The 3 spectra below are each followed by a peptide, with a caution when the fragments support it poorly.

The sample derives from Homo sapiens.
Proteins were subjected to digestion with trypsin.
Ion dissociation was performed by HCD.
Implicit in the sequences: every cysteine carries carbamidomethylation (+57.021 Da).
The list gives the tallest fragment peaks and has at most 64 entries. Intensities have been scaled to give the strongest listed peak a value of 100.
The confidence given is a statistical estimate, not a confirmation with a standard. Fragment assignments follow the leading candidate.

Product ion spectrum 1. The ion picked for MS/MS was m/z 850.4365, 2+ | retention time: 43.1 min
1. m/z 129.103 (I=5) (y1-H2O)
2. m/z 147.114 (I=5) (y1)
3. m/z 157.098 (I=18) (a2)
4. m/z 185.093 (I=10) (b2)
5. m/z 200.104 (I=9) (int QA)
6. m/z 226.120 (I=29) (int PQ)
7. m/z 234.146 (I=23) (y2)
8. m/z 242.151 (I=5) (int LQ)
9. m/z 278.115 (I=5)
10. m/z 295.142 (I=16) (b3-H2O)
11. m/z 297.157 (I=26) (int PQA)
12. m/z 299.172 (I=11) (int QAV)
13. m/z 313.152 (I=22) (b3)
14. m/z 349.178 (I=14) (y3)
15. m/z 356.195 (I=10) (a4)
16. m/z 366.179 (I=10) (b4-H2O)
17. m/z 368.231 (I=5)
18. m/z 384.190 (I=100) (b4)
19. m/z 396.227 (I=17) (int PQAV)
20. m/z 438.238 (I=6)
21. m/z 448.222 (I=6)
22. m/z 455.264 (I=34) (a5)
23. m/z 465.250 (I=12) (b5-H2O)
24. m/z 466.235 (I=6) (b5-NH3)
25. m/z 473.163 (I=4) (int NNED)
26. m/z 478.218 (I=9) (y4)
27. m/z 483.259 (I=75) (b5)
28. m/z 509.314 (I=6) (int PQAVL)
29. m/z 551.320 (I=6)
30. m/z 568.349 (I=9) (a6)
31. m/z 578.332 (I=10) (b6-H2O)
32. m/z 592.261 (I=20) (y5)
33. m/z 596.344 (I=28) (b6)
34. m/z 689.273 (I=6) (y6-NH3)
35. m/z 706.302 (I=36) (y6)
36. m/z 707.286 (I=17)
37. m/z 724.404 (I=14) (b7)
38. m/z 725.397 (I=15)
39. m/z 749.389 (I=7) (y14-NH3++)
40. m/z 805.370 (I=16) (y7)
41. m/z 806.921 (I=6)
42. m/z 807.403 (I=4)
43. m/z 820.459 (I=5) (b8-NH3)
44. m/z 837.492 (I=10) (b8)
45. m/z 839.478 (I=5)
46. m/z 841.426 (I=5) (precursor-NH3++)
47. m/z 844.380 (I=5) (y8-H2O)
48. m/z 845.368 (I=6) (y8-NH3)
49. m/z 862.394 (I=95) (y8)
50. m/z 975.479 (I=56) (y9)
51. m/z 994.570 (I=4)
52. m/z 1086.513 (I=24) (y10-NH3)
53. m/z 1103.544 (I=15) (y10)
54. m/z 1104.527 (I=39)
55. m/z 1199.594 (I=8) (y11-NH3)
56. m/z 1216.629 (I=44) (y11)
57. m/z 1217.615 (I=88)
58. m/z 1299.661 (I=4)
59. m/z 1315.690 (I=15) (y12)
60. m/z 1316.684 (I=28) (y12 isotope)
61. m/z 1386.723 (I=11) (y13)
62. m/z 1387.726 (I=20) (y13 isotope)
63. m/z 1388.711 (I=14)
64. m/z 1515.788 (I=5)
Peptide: SPQAVLQLGVNNEDSK picked at isotope +1
Conf.: 50%
Lower-ranked matches: SPQAVLQ[Deamidated]LGVNNEDSK (prob. 40%)
Either deamidation, or the instrument picked a heavier isotope.

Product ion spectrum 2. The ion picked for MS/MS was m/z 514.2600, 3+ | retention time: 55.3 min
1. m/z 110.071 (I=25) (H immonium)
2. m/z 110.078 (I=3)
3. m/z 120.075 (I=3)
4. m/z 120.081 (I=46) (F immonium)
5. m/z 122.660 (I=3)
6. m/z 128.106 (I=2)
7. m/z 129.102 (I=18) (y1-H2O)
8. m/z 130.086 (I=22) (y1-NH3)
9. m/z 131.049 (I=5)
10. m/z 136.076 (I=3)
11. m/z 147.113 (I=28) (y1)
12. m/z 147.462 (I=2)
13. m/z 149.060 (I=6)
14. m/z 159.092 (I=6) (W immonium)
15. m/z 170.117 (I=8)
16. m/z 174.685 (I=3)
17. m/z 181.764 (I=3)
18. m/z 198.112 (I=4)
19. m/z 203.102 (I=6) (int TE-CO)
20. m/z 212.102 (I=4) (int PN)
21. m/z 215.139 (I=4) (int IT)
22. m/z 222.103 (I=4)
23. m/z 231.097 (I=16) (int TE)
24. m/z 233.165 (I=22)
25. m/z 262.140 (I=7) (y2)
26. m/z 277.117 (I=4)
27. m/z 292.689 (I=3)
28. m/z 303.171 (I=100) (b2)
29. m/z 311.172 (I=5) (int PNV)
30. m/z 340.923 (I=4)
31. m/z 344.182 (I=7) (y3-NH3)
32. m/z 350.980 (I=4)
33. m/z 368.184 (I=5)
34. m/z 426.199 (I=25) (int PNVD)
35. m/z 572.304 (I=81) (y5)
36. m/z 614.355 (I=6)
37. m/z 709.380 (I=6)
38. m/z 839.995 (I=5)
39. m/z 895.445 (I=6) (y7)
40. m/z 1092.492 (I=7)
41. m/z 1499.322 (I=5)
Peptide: [Acetyl]-FITEIWHPNVDK
Conf.: 90%

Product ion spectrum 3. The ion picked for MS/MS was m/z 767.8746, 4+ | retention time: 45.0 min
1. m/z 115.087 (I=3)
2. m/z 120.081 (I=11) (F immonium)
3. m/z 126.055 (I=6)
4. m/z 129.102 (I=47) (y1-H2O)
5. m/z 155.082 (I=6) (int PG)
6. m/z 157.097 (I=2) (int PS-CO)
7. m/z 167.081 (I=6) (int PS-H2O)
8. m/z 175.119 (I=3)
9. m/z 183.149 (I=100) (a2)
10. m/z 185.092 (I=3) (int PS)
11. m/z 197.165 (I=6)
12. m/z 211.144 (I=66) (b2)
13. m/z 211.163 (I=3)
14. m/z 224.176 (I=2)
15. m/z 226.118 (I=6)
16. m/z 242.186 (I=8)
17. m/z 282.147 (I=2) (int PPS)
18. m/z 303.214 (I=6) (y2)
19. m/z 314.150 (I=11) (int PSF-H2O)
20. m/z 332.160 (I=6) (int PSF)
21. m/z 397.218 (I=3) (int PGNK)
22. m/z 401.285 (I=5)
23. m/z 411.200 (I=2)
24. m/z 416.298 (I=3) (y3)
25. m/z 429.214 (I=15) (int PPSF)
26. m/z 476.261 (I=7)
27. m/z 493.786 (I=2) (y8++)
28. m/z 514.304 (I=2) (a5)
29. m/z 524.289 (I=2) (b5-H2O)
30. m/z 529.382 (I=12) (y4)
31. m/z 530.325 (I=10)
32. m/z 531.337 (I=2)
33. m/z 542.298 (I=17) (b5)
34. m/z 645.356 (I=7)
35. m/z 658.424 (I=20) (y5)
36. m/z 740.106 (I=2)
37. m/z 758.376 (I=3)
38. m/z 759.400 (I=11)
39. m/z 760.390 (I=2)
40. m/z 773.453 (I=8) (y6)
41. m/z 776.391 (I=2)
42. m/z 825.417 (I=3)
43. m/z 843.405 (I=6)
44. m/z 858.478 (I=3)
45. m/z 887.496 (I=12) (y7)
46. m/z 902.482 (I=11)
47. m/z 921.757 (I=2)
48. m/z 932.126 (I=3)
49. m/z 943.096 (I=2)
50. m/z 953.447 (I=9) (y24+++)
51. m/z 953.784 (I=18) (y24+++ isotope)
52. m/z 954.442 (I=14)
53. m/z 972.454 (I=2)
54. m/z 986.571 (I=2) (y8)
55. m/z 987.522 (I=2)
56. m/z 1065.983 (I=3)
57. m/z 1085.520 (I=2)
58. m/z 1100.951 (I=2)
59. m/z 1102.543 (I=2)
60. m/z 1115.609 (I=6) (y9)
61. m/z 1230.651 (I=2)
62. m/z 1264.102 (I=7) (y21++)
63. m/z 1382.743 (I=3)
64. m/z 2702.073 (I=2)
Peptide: LPPSFPGNKDELMQHM[Oxidation]DEVNDELIRK
Conf.: 45%
Lower-ranked matches: LPPSFPGNKDELM[Oxidation]QHMDEVNDELIRK (prob. 45%)
The doubt is over which residue is modified.